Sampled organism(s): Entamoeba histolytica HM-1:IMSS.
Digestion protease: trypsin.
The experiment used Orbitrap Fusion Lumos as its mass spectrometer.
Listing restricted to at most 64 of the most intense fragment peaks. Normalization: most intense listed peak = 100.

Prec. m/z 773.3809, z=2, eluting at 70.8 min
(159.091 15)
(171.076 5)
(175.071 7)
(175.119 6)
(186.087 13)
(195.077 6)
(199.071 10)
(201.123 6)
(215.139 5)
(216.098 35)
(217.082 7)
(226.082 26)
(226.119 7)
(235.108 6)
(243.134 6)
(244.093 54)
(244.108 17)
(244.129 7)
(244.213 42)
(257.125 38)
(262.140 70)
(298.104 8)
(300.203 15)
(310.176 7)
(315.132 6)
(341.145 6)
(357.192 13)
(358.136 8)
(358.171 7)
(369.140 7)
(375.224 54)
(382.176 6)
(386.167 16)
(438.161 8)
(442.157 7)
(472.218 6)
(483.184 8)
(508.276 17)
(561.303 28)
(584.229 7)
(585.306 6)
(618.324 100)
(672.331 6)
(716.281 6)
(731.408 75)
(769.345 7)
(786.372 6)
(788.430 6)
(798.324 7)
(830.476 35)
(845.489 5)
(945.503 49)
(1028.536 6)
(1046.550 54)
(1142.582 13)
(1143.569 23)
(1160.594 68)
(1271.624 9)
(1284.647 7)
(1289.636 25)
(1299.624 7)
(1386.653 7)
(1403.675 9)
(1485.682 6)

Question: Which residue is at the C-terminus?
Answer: K, lysine.

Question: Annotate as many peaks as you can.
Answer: 262.140: y2, 375.224: y3, 561.303: y4, 618.324: y5, 731.408: y6, 830.476: y7, 945.503: y8, 1046.550: y9, 1160.594: y10, 1289.636: y11, 1403.675: y12, 257.125: b3, 386.167: b4, 716.281: b7, 244.129: y2-H2O, 1028.536: y9-H2O, 1142.582: y10-H2O, 1143.569: y10-NH3, 1271.624: y11-H2O, 1386.653: y12-NH3, 369.140: b4-NH3, 483.184: b5-NH3, 584.229: b6-NH3, 798.324: b8-NH3, 358.171: a4, 186.087: internal AN, 199.071: internal TD-H2O, 216.098: internal NT, 217.082: internal TD, 226.082: internal NE-H2O, 244.093: internal NE, 244.108: internal GW, 315.132: internal ANE, 357.192: internal LGW, 358.136: internal NEN, 472.218: internal GWID, 159.091: Imm-W

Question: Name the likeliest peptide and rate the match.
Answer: AANENTDVLGWIDK
Estimated probability: 99%

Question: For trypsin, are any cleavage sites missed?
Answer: No missed cleavages.